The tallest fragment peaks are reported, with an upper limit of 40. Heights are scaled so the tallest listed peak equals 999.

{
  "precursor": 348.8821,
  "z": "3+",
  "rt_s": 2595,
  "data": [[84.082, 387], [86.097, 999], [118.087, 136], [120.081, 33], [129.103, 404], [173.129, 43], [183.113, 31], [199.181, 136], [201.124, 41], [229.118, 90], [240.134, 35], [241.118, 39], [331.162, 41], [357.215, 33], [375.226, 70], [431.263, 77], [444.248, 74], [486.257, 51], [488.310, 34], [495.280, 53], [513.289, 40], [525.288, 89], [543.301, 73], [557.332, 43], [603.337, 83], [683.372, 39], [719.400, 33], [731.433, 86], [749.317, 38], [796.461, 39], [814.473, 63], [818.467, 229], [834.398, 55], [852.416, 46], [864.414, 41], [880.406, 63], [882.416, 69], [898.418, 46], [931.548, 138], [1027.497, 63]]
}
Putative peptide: LLSKDIKEV
ID confidence: near certain, 99%
Modified residues: none; Elemental formula: C47H85N11O15; Calculated monoisotopic mass: 1043.6227 Da; Species: Homo sapiens; Observed mass: 1043.624 Da
Peak identities:
imm K-NH3: 84.082
imm L/I: 86.097
y1: 118.087
internal LS-CO: 173.129
internal LS-H2O: 183.113
a2: 199.181
internal LS: 201.124
y2-H2O: 229.118
internal SKD: 331.162
y3-H2O: 357.215
y3: 375.226
internal LSKD: 444.248
internal DIKE: 486.257
y4: 488.310
b5: 557.332
y5: 603.337
y6: 731.433
y7: 818.467
y8: 931.548

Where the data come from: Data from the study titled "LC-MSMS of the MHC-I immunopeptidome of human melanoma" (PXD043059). Source species: Homo sapiens. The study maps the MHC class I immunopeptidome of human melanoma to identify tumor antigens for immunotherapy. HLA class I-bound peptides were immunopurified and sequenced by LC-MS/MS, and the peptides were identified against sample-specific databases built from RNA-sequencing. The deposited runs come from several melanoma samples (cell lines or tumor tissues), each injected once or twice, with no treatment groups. Sample details: extract: MHC class I immunoprecipitated peptides. Was there a digestion step? No, the peptides were measured without protease treatment. Acquired on orbitrap.